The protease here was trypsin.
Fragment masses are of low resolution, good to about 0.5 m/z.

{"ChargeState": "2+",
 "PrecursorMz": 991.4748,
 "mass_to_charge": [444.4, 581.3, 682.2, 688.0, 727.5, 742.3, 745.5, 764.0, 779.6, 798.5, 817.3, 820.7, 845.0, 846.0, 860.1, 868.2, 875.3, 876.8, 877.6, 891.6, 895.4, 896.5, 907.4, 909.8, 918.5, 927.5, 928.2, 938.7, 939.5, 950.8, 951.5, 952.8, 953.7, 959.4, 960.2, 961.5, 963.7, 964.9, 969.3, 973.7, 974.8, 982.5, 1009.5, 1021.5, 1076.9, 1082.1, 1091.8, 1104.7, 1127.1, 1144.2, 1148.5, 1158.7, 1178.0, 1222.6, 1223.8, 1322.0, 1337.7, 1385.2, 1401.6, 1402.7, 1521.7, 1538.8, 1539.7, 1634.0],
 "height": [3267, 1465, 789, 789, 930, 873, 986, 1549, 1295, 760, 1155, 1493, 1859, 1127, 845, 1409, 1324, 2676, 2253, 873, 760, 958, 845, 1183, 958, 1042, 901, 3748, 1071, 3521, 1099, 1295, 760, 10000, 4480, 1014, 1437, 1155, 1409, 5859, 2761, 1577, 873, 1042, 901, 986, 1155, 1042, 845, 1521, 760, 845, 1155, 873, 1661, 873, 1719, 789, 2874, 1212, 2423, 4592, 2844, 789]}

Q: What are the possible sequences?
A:
1. NDLNTSDM(ox)HPFIHPLSK [very strong, 99%]

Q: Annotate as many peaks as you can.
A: 444.4 y4 | 581.3 y5 | 742.3 b7-H2O | 820.7 y14^2+ | 907.4 b8 | 938.7 y8 | 982.5 parent-H2O^2+ | 1222.6 y10 | 1337.7 y11 | 1401.6 b12 | 1402.7 b12 13C | 1521.7 b13-NH3 | 1538.8 b13 | 1539.7 b13 13C

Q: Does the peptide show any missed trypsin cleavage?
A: Missed sites: 0.

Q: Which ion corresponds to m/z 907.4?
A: m/z 907.4 is identified as b8, representing the first 8 residues (NDLNTSDM), charge 1+.

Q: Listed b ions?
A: b8, b12 and b13.

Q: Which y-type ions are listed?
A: y4, y5, y8, y10, y11 and y14.